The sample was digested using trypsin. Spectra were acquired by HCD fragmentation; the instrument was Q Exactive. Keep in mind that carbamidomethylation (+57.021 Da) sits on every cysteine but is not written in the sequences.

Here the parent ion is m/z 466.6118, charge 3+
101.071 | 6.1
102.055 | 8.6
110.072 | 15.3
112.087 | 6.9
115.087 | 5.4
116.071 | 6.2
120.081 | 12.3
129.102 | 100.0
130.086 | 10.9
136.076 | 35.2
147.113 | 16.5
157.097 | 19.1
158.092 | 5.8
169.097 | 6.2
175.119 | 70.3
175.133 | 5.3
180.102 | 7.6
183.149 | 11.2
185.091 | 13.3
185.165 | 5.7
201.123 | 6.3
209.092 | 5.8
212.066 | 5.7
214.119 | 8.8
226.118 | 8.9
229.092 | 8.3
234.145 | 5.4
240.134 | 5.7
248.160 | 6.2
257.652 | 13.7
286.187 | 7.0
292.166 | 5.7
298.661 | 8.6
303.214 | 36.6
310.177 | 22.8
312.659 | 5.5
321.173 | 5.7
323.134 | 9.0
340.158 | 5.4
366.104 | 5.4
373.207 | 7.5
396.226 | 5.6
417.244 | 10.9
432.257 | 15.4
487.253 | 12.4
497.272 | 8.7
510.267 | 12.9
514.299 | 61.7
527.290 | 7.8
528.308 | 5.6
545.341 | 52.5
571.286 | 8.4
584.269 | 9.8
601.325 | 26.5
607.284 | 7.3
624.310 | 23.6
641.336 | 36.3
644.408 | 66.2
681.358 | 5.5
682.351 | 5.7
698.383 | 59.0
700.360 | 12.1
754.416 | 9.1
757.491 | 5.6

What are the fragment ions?
mz,ion
175.12,y1+ +R
303.21,y2+ +K
432.26,y3+ +E
545.34,y4+ +L
644.41,y5+ +V
757.49,y6+ +I
527.29,b5+
641.34,b6+ +N
321.17,b6++
754.42,b7+ +I
158.09,y1-NH3+
286.19,y2-NH3+
396.23,b4-NH3+
510.27,b5-NH3+
624.31,b6-NH3+
312.66,b6-NH3++
102.06,imm(E)
112.09,imm(R-NH3)

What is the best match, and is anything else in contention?
KLGNNNIVLEKR
How sure: very high

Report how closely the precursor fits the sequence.
Compared with the calculated m/z (466.6123), the error amounts to -1.1 ppm.